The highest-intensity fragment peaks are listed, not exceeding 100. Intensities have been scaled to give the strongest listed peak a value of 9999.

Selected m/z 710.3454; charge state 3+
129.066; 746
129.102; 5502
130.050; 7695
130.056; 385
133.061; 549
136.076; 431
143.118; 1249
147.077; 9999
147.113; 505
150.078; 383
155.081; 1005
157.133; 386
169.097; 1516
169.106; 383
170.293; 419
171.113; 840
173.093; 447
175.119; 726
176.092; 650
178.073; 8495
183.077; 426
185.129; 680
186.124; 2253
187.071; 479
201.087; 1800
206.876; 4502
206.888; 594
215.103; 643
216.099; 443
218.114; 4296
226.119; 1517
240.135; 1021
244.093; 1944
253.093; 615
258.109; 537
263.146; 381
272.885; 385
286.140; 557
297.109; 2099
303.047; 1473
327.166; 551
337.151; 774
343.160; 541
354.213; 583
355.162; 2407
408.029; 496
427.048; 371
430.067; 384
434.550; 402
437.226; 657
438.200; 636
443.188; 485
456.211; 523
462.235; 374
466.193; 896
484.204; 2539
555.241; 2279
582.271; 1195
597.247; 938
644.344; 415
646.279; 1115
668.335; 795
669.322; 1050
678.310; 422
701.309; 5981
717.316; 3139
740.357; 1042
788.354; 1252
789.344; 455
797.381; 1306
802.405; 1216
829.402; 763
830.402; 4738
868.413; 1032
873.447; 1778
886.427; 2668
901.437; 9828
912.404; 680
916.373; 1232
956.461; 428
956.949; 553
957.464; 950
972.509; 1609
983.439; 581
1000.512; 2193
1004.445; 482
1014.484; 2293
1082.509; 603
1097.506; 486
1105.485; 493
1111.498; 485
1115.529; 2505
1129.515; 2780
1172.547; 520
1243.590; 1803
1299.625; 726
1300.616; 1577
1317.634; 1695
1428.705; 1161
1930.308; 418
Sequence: GESRSEALAVDGAGKPGAEEAQ
Probability: 99%
Competing matches: -
Molecular formula: C86H141N27O36
Mass error: +5.2 ppm
Explained intensity: 64%
Protein: Chromogranin-A (CHGA, P10645)
Position in protein: 268-289
Species: Homo sapiens
Observed mass: 2128.014 Da
Peptide ends: one end was not made by the enzyme
Stretches of unproven order: G1-E2, S3-E6, P16-E20
Fragment annotation: y1-18 = 129.066; y1-17 = 130.050; int AV-28 = 143.118; y1 = 147.077; int PG = 155.081; int AL-28 = 157.133; int AV = 171.113; int AL = 185.129; int GK = 186.124; b2 = 187.071; y2-17 = 201.087; int VD = 215.103; y2 = 218.114; int PGA = 226.119; int DGA = 244.093; int GAE = 258.109; int AVD = 286.140; int AVDG = 343.160; int AGKP = 354.213; int PGAE = 355.162; int PGAEE = 484.204; int PGAEEA = 555.241; b6 = 646.279; y7 = 701.309; b7 = 717.316; a8 = 802.405; y8 = 829.402; b8 = 830.402; y9-18 = 868.413; a9 = 873.447; y9 = 886.427; b9 = 901.437; b20(2+) = 956.461; y10 = 957.464; a10 = 972.509; b10 = 1000.512; y11 = 1014.484; y12-18 = 1111.498; b11 = 1115.529; y12 = 1129.515; b12 = 1172.547; b13 = 1243.590; y14 = 1299.625; b14 = 1300.616; b15 = 1428.705

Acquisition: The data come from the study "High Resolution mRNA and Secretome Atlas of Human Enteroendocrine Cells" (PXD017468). Sampled organism(s): Homo sapiens. Sample details: material: organoid conditioned medium; treatment: forskolin; dose: 10 µM; time: 24 h secretion after 5 days differentiation; extract: 10 kDa filtrate, endogenous peptides. The peptides come from proteins digested with trypsin. Fragmentation by HCD; spectra measured on Q Exactive HF.